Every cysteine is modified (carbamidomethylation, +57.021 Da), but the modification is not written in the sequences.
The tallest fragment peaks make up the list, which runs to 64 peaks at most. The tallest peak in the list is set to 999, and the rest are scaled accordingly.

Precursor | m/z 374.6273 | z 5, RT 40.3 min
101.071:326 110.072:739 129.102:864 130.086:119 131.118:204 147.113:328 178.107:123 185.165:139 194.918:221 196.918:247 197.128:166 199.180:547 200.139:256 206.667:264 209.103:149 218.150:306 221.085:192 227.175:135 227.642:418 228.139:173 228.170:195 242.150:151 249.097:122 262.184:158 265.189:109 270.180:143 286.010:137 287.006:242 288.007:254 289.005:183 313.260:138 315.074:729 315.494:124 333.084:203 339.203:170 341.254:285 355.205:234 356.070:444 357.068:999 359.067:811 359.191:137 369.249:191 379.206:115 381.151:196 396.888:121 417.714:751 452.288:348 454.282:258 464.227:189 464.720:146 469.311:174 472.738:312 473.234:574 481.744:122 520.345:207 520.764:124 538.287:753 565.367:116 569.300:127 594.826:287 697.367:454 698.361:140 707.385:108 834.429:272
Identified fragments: 101.071 [imm. Q]; 110.072 [imm. H]; 129.102 [y1-H2O]; 130.086 [y1-NH3]; 147.113 [y1]; 178.107 [y3^2+]; 200.139 [y2-H2O]; 218.150 [y2]; 227.642 [y4^2+]; 228.170 [b2]; 313.260 [a3]; 341.254 [b3]; 355.205 [y3]; 359.191 [y10^3+]; 379.206 [internal LQH]; 381.151 [internal HGAD]; 396.888 [y11^3+]; 417.714 [y8^2+]; 454.282 [y4]; 469.311 [internal KIVQ]; 472.738 [y9-H2O^2+]; 473.234 [y9-NH3^2+]; 481.744 [y9^2+]; 538.287 [y10^2+]; 569.300 [y5]; 594.826 [y11^2+]; 697.367 [y7]; 834.429 [y8]
Possible sequences: {"VKIVQLLLQHGADVHAK": "secure"}
Chemical formula: C85H145N25O22
Calculated mass: 1868.0996 Da
Explained intensity: 50%
Organism: Homo sapiens
Measured neutral mass: 1868.100 Da
Residues whose order the peaks leave open: V1-K2, V4-L6, G11-A12

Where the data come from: Organism of origin: Homo sapiens. The sample: strain: HEK293T; medium: DMEM with 10% fetal calf serum and 2 mM glutamine; method: Q Exactive, HCD, label-free. Peptides were generated by digestion with trypsin. Ion dissociation was performed by HCD.